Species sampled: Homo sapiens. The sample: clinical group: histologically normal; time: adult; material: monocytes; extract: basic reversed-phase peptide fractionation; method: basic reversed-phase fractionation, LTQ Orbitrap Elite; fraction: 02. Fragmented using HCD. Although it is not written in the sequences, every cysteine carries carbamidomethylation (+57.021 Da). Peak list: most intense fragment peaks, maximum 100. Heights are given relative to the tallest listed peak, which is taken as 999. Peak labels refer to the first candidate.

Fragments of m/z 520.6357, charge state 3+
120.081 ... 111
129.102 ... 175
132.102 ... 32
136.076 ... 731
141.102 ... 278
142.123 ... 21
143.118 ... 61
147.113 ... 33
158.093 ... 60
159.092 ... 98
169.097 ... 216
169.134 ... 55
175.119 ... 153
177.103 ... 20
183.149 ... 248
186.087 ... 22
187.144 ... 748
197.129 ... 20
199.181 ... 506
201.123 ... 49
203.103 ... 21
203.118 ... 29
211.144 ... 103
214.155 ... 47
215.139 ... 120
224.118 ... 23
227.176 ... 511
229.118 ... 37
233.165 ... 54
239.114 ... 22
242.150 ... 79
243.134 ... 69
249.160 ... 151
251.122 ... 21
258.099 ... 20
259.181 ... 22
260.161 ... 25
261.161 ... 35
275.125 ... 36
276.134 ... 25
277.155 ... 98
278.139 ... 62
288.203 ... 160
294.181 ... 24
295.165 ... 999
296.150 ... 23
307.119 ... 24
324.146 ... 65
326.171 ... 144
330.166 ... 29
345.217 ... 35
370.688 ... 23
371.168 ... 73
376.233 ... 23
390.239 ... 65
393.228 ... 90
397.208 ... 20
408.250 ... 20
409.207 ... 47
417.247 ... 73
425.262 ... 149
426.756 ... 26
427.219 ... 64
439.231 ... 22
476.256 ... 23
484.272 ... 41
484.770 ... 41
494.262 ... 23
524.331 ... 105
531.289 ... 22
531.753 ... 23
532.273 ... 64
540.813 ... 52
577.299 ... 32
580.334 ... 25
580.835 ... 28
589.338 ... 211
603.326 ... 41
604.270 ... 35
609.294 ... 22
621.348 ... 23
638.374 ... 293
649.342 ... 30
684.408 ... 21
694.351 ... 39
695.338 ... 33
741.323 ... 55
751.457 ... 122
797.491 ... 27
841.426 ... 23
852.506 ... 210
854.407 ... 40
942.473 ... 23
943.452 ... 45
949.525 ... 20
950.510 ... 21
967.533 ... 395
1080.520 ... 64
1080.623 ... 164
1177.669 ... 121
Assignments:
- 175.119: y1
- 288.203: y2
- 425.262: y3
- 524.331: y4
- 638.374: y5
- 751.457: y6
- 376.233: y6 2+
- 852.506: y7
- 426.756: y7 2+
- 967.533: y8
- 484.272: y8 2+
- 1080.623: y9
- 540.813: y9 2+
- 1177.669: y10
- 589.338: y10 2+
- 215.139: b2
- 158.093: y1-NH3
- 621.348: y5-NH3
- 949.525: y8-H2O
- 950.510: y8-NH3
- 580.334: y10-H2O 2+
- 197.129: b2-H2O
- 294.181: b3-H2O
- 187.144: a2
- 326.171: int. PLD
- 330.166: int. LDT
- 397.208: int. APLD
- 427.219: int. PLDT
- 494.262: int. PAPLD
- 484.770: y8 2+ M+1
- 580.835: y10-H2O 2+ M+1
Matches:
  TLPAPLDTINVHLR: 0.99
PTMs: none; Mass error: +1.4 ppm; Explained intensity: 36%; From protein: Lysosomal alpha-glucosidase (GAA, P10253); Position in protein: 806-819; Protein's organism: Homo sapiens; Measured neutral mass: 1558.885 Da